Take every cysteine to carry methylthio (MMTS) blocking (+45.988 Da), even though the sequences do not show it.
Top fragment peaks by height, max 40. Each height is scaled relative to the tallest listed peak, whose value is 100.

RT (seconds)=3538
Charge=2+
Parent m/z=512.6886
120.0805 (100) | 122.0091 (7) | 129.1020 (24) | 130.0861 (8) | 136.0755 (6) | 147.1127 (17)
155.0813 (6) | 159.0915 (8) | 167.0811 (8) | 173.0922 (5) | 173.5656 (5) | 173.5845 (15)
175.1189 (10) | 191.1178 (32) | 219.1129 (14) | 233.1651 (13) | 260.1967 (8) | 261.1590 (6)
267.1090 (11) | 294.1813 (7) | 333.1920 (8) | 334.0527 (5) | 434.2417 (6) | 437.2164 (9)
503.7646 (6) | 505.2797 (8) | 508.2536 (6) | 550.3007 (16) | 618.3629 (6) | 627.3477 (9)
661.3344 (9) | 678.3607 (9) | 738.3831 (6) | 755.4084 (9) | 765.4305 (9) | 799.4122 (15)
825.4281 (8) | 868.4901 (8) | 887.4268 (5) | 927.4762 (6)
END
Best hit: EHQLLCCS (0.80)
Precursor neutral mass: 1023.363 Da
Peak annotations:
267.11 → b2
508.25 → b4

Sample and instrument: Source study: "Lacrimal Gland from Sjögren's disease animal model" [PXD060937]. The biological material was derived from Mus musculus. The study compares the lacrimal gland proteome of a mouse model of Sjögren's disease and aqueous-deficient dry eye with wild-type control mice. Lacrimal glands from 38-week-old male NOD-derived NOR/LtJ mice and age- and sex-matched BALB/c controls were analysed by label-free quantitative proteomics. Recorded for this sample: material: lacrimal gland; strain: BALB/c; health: healthy control; time: 38 weeks of age; extract: urea lysate, S-Trap tryptic digest. Protease used: trypsin. Measured on Orbitrap Fusion ETD (HCD).